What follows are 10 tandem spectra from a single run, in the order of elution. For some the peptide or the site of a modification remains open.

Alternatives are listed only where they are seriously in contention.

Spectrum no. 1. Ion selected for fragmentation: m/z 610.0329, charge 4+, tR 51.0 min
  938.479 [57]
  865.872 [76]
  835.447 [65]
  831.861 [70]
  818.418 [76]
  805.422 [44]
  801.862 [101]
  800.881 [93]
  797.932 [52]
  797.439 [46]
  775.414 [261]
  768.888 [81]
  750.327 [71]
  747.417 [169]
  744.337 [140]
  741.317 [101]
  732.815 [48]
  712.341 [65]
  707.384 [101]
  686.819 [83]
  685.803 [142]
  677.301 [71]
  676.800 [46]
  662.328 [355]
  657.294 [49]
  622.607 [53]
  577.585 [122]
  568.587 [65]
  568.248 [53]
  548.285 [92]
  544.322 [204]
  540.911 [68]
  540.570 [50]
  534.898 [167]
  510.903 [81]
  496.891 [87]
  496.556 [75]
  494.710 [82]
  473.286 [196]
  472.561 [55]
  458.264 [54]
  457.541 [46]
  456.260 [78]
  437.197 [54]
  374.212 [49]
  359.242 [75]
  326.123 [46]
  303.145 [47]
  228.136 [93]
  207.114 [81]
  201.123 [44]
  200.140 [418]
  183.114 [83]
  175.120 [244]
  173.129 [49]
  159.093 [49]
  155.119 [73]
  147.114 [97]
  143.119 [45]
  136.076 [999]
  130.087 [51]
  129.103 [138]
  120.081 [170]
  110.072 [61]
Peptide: YRVENLYEGPLDDQYANAIR and a calcium ion in place of two protons (+37.947 Da), position not fixed by the fragments
Posterior probability: 0.90
Assignments: {"136.076": "immonium Y", "175.120": "y1", "200.140": "int. NL-CO", "228.136": "int. NL", "303.145": "b2-NH3", "359.242": "y3", "456.260": "y4-NH3", "473.286": "y4", "544.322": "y5", "548.285": "b4", "657.294": "y11++", "662.328": "b5", "676.800": "y12-H2O++", "677.301": "y12-NH3++", "685.803": "y12++", "707.384": "y6", "741.317": "y13-H2O++", "744.337": "b12++", "747.417": "a6", "750.327": "y13++", "775.414": "b6", "818.418": "y7-NH3", "831.861": "y14++", "835.447": "y7", "865.872": "b14++", "938.479": "b7"}

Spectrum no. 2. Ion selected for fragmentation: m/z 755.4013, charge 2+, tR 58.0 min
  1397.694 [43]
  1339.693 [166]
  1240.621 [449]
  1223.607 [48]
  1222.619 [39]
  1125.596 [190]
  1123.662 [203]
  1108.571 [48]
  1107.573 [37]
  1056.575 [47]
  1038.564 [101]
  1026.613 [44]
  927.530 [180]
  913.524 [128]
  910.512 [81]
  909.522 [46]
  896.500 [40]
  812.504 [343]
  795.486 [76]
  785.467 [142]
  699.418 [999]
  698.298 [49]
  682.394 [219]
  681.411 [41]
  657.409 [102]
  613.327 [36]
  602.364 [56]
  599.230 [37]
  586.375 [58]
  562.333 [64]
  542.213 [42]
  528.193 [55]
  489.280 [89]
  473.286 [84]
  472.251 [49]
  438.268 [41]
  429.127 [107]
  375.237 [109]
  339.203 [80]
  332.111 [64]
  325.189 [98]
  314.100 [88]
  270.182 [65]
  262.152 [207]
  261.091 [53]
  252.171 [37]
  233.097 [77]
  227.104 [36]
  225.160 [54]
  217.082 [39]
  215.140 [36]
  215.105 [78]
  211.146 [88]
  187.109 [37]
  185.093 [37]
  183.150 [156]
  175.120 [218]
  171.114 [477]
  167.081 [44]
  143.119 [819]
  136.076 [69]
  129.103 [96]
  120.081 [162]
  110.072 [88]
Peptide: GIVDS(-18.01)EDLPLNISR
Posterior probability: 0.85
Theoretical neutral mass: 1508.7835 Da; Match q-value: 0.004; Residues whose order the peaks leave open: G1-I2
Assignments: {"143.119": "a2", "171.114": "b2", "175.120": "y1", "183.150": "int. LP-CO", "187.109": "int. VD-CO", "211.146": "int. LP", "215.105": "int. VD", "252.171": "b3-H2O", "262.152": "y2", "270.182": "b3", "314.100": "int. DS(-18.01)E", "325.189": "int. PLN", "375.237": "y3", "429.127": "int. DS(-18.01)ED", "472.251": "y4-NH3", "489.280": "y4", "602.364": "y5", "681.411": "y6-H2O", "682.394": "y6-NH3", "698.298": "b7", "699.418": "y6", "812.504": "y7", "909.522": "y8-H2O", "910.512": "y8-NH3", "927.530": "y8", "1038.564": "y9-H2O", "1056.575": "y9", "1108.571": "y10-NH3", "1125.596": "y10", "1222.619": "y11-H2O", "1223.607": "y11-NH3", "1240.621": "y11", "1339.693": "y12"}

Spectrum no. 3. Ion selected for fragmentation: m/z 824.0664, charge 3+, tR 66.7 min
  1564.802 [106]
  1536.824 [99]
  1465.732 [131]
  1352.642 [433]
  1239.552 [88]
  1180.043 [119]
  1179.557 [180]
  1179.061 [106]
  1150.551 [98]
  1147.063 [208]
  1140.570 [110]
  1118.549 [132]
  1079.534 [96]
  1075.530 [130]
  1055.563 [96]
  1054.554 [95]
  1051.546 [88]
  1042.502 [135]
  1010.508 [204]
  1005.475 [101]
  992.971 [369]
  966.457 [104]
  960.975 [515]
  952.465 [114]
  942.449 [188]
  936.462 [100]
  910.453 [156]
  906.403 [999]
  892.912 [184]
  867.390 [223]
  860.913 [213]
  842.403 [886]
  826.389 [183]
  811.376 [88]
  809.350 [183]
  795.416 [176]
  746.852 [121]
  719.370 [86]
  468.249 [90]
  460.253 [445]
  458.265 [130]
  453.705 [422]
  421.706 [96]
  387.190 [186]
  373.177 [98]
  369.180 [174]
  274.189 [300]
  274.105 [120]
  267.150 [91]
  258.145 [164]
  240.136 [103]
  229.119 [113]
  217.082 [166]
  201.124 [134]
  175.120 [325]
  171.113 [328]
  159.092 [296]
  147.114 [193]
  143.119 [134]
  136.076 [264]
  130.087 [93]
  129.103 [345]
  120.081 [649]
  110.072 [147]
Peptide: LGSEVTVVEFGPDIVPSM(+15.99)DGEVR plus a sodium ion in place of a proton (+21.982 Da), site not determined
Posterior probability: 0.90
Assignments: {"120.081": "immonium F", "143.119": "a2", "171.113": "b2", "175.120": "y1", "201.124": "int. VT", "217.082": "int. SE", "229.119": "int. EV", "240.136": "b3-H2O", "258.145": "b3", "274.105": "int. GSE", "274.189": "y2", "369.180": "b4-H2O", "373.177": "int. GSEV", "387.190": "b4", "421.706": "y8-CH4SO++", "453.705": "y8++", "460.253": "y4", "468.249": "b5-H2O", "809.350": "y7", "842.403": "y8-CH4SO", "860.913": "y16-CH4SO++", "892.912": "y16++", "906.403": "y8", "910.453": "y17-CH4SO++", "936.462": "b9", "942.449": "y17++", "960.975": "y18-CH4SO++", "992.971": "y18++", "1005.475": "y9", "1010.508": "y19-CH4SO++", "1042.502": "y19++", "1054.554": "y10-CH4SO", "1055.563": "y10-CH4SO isotope", "1118.549": "y10", "1140.570": "b11", "1147.063": "y22-CH4SO++", "1150.551": "y21++", "1179.061": "y22++", "1179.557": "y22++ isotope", "1352.642": "b13", "1465.732": "b14", "1564.802": "b15"}

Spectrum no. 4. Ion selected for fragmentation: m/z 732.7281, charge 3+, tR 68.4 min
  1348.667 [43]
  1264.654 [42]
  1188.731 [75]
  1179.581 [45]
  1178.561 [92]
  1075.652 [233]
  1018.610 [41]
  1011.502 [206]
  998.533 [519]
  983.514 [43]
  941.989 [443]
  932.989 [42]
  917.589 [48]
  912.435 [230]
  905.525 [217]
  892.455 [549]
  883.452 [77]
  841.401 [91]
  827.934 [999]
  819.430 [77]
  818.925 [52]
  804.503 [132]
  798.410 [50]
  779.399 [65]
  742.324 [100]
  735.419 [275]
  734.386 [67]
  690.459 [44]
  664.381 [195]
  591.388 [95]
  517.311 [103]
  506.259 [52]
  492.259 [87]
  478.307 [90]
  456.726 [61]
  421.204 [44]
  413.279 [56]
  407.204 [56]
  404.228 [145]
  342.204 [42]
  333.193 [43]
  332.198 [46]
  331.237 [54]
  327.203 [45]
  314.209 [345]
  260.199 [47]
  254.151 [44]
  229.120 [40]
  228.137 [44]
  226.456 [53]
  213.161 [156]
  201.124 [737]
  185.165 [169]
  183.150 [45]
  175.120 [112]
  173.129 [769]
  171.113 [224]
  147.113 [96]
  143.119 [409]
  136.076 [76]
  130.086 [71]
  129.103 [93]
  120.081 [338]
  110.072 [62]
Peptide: none found

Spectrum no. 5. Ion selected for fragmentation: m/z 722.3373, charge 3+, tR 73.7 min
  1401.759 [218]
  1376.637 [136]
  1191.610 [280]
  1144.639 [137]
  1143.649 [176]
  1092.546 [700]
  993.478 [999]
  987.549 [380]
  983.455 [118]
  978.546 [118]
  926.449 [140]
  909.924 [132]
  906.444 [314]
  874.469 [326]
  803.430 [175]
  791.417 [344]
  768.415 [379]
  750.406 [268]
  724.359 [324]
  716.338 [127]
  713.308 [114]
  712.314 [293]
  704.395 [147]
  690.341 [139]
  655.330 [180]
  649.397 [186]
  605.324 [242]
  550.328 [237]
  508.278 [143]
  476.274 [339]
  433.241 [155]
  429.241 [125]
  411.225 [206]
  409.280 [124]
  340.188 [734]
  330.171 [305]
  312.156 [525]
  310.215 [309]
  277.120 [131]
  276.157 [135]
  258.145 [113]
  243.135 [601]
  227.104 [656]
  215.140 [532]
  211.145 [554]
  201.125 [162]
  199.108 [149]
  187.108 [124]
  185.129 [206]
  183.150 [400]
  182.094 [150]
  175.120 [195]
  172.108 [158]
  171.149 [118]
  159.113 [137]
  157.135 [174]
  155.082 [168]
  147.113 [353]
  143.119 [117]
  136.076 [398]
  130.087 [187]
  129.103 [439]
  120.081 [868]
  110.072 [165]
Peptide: QAFEEAIAELDTLGEESYK, carrying a sodium ion in place of a proton (+21.982 Da) at an undetermined site
Posterior probability: 0.40
Assignments: {"120.081": "immonium F", "129.103": "y1-H2O", "130.087": "y1-NH3", "136.076": "immonium Y", "147.113": "y1", "172.108": "a2", "182.094": "b2-H2O", "199.108": "y3++", "712.314": "y6", "716.338": "precursor-H2O+++", "909.924": "y16++", "926.449": "y8", "983.455": "y17++", "1376.637": "y12"}

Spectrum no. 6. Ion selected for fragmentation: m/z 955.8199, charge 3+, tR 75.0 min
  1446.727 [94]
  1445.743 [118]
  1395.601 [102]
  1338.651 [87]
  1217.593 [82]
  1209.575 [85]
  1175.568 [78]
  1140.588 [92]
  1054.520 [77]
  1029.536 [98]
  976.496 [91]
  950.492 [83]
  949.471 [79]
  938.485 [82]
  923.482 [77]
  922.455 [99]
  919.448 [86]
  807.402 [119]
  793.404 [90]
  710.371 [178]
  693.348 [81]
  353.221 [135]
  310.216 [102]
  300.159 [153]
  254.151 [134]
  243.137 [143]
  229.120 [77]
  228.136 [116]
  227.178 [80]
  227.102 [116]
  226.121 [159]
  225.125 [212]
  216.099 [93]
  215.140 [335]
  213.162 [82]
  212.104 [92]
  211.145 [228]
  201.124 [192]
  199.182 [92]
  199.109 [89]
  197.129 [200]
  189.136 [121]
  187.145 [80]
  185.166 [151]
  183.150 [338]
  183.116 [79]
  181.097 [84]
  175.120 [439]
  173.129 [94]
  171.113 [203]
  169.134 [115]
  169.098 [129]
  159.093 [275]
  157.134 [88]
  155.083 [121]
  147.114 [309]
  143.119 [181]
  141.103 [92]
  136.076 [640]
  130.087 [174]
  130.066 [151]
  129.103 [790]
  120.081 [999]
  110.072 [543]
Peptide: LEGERDITLGFVDLLRDDFIEQDR with an M+1 precursor
Posterior probability: 0.80
Assignments: {"120.081": "immonium F", "175.120": "y1", "215.140": "a2", "225.125": "b2-H2O", "243.137": "b2", "300.159": "b3", "710.371": "y11++", "807.402": "y6", "919.448": "y15++", "949.471": "precursor-H2O+++", "1029.536": "b18++", "1140.588": "y19++", "1175.568": "y9-H2O", "1445.743": "b13"}

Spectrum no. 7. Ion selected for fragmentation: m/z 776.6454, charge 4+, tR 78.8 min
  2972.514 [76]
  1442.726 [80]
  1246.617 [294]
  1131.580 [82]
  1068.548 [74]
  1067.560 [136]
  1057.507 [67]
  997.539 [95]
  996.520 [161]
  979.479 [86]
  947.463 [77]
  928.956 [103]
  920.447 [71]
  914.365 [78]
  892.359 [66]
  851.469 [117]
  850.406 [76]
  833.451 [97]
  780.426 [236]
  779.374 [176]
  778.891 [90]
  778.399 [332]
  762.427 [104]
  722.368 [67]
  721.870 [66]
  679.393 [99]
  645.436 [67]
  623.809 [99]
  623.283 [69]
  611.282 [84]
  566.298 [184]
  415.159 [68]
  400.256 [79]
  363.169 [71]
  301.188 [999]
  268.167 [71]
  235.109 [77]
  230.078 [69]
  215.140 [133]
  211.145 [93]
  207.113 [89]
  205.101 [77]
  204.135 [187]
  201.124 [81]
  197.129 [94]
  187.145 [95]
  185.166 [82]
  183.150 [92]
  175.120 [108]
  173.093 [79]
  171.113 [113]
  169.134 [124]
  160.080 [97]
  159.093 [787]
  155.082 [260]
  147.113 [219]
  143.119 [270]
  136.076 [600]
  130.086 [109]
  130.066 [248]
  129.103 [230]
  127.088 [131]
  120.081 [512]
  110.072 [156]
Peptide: GPLEDLADHIADPVNNN(+0.98)AWLIATNFVPGK with an M+1 precursor
Posterior probability: 0.30
Close rivals: GPLEDLADHIADPVNN(+0.98)NAWLIATNFVPGK with an M+1 precursor 0.25; GPLEDLADHIADPVNNNAWLIATNFVPGK with an M+2 precursor 0.20; GPLEDLADHIADPVN(+0.98)NNAWLIATNFVPGK with an M+1 precursor 0.10
Deamidation and a 13C precursor both add about 1 Da.
Source protein: Chlorophyll a-b binding protein, chloroplastic (WHAB1.6, P04784); Position in protein: 238-266; Protein's organism: Triticum aestivum
Assignments (best match): {"110.072": "immonium H", "120.081": "immonium F", "127.088": "a2", "129.103": "y1-H2O", "130.086": "y1-NH3", "147.113": "y1", "155.082": "b2", "159.093": "immonium W", "169.134": "int. PV-CO", "173.093": "int. AT", "183.150": "int. PL-CO", "197.129": "int. PV", "204.135": "y2", "211.145": "int. PL", "230.078": "int. NN(+0.98)", "268.167": "b3", "301.188": "y3", "363.169": "int. TNF", "400.256": "y4", "415.159": "int. NNN(+0.98)A", "611.282": "int. PVNNN(+0.98)A", "722.368": "b14++", "833.451": "y8"}

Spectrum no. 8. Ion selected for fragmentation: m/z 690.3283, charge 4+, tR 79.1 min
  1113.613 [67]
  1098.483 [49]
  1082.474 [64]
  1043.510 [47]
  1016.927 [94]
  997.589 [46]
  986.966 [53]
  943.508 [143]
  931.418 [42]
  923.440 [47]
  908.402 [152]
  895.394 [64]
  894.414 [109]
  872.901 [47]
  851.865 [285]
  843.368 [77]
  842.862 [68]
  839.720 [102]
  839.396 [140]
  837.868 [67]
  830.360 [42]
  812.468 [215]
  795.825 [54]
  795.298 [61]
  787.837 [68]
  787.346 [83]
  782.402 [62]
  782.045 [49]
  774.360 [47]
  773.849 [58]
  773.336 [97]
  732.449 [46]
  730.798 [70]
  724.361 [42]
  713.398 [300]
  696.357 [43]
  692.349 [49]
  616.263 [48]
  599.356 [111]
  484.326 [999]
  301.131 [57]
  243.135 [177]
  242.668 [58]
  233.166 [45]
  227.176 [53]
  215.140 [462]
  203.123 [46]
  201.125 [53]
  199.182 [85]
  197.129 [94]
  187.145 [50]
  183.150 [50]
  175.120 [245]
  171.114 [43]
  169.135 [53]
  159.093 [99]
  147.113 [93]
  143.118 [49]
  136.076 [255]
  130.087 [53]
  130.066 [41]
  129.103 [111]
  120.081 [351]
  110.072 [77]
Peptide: LEGDSATIQVYEETAGLMVNDPVLR with a calcium ion in place of two protons (+37.947 Da); the site is not settled
Posterior probability: 0.40
Assignments: {"136.076": "immonium Y", "143.118": "int. GL-CO", "169.135": "int. PV-CO", "171.114": "int. GL", "175.120": "y1", "197.129": "int. PV", "215.140": "a2", "242.668": "y4++", "243.135": "b2", "484.326": "y4", "599.356": "y5", "713.398": "y6", "812.468": "y7", "872.901": "y15++", "943.508": "y8", "1113.613": "y10"}

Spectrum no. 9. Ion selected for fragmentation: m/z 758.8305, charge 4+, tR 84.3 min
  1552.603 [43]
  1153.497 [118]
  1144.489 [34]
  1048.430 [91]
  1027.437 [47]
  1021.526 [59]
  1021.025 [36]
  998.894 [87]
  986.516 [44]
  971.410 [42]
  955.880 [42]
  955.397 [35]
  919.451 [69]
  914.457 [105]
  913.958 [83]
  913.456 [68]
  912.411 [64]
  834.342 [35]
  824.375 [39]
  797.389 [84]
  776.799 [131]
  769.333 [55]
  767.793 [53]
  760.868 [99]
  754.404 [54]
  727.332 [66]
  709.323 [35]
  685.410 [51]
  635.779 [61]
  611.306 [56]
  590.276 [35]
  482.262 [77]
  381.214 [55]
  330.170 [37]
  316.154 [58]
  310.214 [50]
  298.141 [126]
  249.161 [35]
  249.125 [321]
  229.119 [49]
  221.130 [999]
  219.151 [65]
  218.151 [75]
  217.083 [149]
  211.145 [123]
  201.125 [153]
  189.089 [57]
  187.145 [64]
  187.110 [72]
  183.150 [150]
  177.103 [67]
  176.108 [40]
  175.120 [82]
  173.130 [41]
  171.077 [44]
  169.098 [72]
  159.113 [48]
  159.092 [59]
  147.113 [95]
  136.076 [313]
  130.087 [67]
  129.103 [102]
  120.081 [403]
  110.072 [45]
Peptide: TFVSEYPIVSIEDPFDQDDWETYAK and a calcium ion in place of two protons (+37.947 Da), position not fixed by the fragments
Posterior probability: 0.90
Assignments: {"120.081": "immonium F", "129.103": "y1-H2O", "130.087": "y1-NH3", "136.076": "immonium Y", "147.113": "y1", "159.092": "immonium W", "159.113": "int. VS-CO", "169.098": "int. VS-H2O", "183.150": "int. PI-CO", "187.110": "int. VS", "189.089": "int. SE-CO", "201.125": "y2-NH3", "211.145": "int. PI", "217.083": "int. SE", "218.151": "y2", "221.130": "a2", "249.125": "b2", "298.141": "int. VSE-H2O", "310.214": "int. PIV", "316.154": "int. VSE", "330.170": "int. SIE", "381.214": "y3", "482.262": "y4", "611.306": "y5", "709.323": "b6-H2O", "727.332": "b6", "767.793": "y12-H2O++", "776.799": "y12++", "797.389": "y6", "824.375": "b7", "912.411": "y7", "919.451": "b8-H2O", "998.894": "y16++", "1027.437": "y8", "1048.430": "y17++", "1144.489": "y19-H2O++", "1153.497": "y19++", "1552.603": "y12"}

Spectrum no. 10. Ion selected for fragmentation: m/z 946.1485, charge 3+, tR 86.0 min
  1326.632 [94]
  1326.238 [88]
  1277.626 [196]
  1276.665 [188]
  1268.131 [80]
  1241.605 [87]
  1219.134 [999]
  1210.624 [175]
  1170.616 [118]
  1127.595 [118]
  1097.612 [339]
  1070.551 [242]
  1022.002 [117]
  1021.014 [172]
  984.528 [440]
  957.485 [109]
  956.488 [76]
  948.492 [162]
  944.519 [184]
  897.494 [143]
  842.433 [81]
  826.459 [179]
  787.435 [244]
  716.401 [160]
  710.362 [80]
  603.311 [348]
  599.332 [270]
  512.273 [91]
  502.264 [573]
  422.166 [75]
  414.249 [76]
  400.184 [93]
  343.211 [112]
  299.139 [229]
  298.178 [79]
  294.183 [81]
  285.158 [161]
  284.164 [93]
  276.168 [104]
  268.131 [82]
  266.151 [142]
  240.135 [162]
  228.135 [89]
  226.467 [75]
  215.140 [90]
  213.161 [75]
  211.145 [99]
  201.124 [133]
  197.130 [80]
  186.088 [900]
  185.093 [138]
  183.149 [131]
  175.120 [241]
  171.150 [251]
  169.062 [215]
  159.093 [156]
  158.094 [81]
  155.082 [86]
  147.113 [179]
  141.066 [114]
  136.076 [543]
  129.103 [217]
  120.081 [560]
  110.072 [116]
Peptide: ANVDPSLVEEVFFGNVLSANLGQAPAR, carrying a sodium ion in place of a proton (+21.982 Da) at an undetermined site
Posterior probability: 0.90
Assignments: {"120.081": "immonium F", "158.094": "a2", "169.062": "b2-NH3", "175.120": "y1", "185.093": "int. PS", "186.088": "b2", "201.124": "int. SL", "213.161": "int. LV", "228.135": "int. NL", "240.135": "int. APA", "268.131": "b3-NH3", "285.158": "b3", "298.178": "int. PSL", "343.211": "y3", "400.184": "b4", "414.249": "y4", "599.332": "y6", "826.459": "y8", "897.494": "y9", "956.488": "y18++", "984.528": "y10", "1021.014": "y19++", "1070.551": "y20++", "1097.612": "y11", "1170.616": "y22++", "1210.624": "y23-NH3++", "1219.134": "y23++", "1268.131": "y24-NH3++"}

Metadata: Digestion was done with trypsin. These are HCD spectra.